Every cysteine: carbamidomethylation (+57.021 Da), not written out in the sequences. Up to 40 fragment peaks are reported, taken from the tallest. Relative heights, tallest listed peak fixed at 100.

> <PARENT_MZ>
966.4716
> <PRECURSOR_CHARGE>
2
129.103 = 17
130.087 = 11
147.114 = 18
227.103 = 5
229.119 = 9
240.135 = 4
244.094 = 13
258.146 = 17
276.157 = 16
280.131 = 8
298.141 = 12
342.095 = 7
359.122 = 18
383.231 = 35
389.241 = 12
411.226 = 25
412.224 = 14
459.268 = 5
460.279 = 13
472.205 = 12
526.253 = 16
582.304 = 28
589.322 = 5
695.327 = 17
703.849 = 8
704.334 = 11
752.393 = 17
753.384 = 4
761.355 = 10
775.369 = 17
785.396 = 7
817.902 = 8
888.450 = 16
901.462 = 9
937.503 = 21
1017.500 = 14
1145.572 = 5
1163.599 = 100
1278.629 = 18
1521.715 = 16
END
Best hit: (pyro)-QSVIDQDPEGKYEALEK
Estimated confidence: 99%
Precursor neutral mass: 1930.929 Da
Peak assignments: 129.10 y1-H2O, 130.09 y1-NH3, 147.11 y1, 227.10 PE internal, 229.12 ID internal, 244.09 DQ internal, 258.15 y2-H2O, 276.16 y2, 280.13 b3-H2O, 298.14 b3, 359.12 DQD internal, 383.23 a4, 389.24 y3, 411.23 b4, 412.22 PEGK internal, 460.28 y4, 472.21 IDQD internal, 526.25 b5, 582.30 y10++, 589.32 y5, 695.33 y12-NH3++, 703.85 y12++, 752.39 y6, 761.36 y13++, 817.90 y14++, 937.50 y8, 1163.60 y10, 1278.63 y11, 1521.72 y13

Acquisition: The sample material stems from Arabidopsis thaliana. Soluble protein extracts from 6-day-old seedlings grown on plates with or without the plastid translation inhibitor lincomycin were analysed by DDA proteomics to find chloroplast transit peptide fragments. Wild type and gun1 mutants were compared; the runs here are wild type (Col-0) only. Protease used: trypsin. Acquisition instrument: Q Exactive.